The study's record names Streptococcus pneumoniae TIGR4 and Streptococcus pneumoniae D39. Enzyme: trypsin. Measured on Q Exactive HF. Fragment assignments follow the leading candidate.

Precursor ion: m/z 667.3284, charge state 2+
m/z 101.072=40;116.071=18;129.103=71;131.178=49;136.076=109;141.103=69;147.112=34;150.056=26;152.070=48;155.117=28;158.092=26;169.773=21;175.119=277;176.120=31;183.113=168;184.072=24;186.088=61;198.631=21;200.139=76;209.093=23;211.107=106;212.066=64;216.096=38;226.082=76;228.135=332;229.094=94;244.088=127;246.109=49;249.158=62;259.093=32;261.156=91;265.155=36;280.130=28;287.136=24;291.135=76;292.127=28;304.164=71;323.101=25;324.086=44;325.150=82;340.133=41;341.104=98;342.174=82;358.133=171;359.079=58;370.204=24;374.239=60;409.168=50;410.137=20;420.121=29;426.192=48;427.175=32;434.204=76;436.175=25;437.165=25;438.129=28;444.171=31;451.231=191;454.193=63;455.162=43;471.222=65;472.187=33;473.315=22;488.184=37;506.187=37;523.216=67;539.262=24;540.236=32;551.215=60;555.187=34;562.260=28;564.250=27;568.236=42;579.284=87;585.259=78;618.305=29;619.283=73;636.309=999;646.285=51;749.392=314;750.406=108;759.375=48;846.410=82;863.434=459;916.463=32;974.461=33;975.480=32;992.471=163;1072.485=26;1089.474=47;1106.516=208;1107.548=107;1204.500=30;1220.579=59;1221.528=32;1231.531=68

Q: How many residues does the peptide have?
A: Length: 11 residues.

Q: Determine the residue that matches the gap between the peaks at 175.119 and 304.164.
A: That is a gap of 129.045, so it matches glutamate (E) (residue mass 129.043).

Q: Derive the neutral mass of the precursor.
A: By the relation M = (m/z − 1.00728) × 2, M is 1332.642 Da.

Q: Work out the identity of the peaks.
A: [(636.309, "y5"), (863.434, "y7"), (228.135, "b2"), (749.392, "y6"), (175.119, "y1"), (1106.516, "y9"), (451.231, "y3"), (358.133, "internal NNE"), (992.471, "y8"), (211.107, "b2-NH3"), (229.094, "internal NN"), (579.284, "y4"), (325.150, "b3-NH3"), (342.174, "b3"), (846.410, "y7-NH3"), (585.259, "b5"), (200.139, "a2"), (434.204, "y3-NH3"), (619.283, "y5-NH3"), (304.164, "y2"), (471.222, "b4"), (454.193, "b4-NH3"), (186.088, "internal GQ"), (1220.579, "y10"), (568.236, "b5-NH3"), (101.072, "Imm-Q"), (974.461, "y8-H2O"), (176.120, "y1 isotope"), (618.305, "y5-H2O"), (562.260, "y4-NH3"), (158.092, "y1-NH3"), (287.136, "y2-NH3")]

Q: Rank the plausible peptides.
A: {"INNENIGQFER": 0.99}

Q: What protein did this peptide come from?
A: FeS assembly protein SufB (sufB, A0A0H2ZM29, Streptococcus pneumoniae), residues 209 to 219.

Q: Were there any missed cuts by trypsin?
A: No missed sites.